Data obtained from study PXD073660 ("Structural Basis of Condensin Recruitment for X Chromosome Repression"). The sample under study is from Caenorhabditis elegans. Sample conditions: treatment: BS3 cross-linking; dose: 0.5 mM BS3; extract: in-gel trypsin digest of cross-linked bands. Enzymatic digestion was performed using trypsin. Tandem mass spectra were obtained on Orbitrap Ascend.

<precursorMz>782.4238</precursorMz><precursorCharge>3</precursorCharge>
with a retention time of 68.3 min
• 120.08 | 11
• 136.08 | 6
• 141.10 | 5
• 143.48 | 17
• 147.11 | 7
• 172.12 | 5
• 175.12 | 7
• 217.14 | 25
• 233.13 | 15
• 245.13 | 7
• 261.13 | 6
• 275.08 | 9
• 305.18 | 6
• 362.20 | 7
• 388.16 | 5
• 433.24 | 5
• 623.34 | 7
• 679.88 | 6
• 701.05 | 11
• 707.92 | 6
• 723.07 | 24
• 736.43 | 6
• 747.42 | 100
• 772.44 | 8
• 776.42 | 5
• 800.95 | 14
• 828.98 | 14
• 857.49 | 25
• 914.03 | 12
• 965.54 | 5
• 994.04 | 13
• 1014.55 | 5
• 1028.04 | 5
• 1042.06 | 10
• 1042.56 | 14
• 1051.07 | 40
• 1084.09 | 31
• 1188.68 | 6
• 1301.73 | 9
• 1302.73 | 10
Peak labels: no assignments
Peptide candidates: no reliable match